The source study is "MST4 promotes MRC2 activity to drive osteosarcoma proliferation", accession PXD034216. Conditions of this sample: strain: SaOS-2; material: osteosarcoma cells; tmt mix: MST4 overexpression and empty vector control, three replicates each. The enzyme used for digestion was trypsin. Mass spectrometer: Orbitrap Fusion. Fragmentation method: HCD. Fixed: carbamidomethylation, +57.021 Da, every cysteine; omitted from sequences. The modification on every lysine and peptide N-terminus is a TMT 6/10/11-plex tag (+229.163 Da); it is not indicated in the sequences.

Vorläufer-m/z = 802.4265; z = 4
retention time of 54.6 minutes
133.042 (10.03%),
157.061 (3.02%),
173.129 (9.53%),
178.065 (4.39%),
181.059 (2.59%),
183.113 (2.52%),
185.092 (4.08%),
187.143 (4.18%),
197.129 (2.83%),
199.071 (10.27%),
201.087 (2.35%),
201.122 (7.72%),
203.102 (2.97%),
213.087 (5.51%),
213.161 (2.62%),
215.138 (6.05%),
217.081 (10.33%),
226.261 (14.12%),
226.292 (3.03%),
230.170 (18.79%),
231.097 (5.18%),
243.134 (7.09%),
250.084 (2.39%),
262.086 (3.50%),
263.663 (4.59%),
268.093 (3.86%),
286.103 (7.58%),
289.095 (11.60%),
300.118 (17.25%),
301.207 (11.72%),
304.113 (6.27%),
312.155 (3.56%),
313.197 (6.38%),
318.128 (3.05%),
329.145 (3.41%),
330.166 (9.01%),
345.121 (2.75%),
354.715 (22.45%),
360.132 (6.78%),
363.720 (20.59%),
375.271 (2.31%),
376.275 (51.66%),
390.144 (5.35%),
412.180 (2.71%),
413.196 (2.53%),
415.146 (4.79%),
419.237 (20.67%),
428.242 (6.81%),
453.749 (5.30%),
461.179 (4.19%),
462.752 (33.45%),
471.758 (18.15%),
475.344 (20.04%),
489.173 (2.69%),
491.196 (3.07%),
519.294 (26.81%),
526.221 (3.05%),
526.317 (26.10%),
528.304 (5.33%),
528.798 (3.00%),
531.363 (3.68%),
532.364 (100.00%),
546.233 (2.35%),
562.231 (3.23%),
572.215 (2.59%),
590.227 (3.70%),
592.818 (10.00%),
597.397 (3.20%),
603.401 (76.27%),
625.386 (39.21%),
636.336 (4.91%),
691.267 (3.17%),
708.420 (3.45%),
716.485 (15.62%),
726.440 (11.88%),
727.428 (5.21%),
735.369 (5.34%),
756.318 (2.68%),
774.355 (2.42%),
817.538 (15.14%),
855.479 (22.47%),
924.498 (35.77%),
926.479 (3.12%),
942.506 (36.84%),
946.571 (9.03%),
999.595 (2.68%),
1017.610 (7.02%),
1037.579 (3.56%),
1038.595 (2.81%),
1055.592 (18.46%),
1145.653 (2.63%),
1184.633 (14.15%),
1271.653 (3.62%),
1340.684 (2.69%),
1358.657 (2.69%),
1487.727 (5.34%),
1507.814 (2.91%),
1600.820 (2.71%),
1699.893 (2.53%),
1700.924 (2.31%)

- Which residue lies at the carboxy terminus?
  Lysine [K].

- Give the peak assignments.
  532.36 y3, 603.40 y4, 376.28 y1, 625.39 b4, 942.51 b7, 924.50 b7-H2O, 526.32 b3, 855.48 b6, 475.34 y2, 230.17 intact tag, 1055.59 b8, 300.12 int. TES-H2O, 716.49 y5, 817.54 y6, 1184.63 b9, 726.44 b5, 301.21 b1, 289.10 int. CQ, 217.08 int. ES, 199.07 int. ES-H2O, 133.04 imm. C(cam), 173.13 int. VT-CO, 946.57 y7, 330.17 int. VTE, 201.12 int. VT, 286.10 int. ESS-H2O, 243.13 int. IE, 1017.61 y8, 360.13 int. CQA, 304.11 int. ESS, 215.14 int. TL, 213.09 int. TE-H2O, 390.14 int. TCQ, 1487.73 b12, 231.10 int. TE, 461.18 int. TCQA, 187.14 int. TL-CO, 185.09 int. TT-H2O, 1271.65 b10, 1037.58 b8-H2O, 312.16 int. VTE-H2O, 262.09 int. TC, 708.42 b5-H2O, 329.15 int. QAE, 318.13 int. TES, 203.10 int. TT, 197.13 int. TL-H2O, 1600.82 b13, 1340.68 b11-H2O, 489.17 int. CQAE, 999.60 y8-H2O, 213.16 int. LV, 1699.89 b14, 183.11 int. VT-H2O, 201.09 int. AE

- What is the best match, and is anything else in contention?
  APQVTESIESSELVTTCQAETLAGVK - very strong, 99%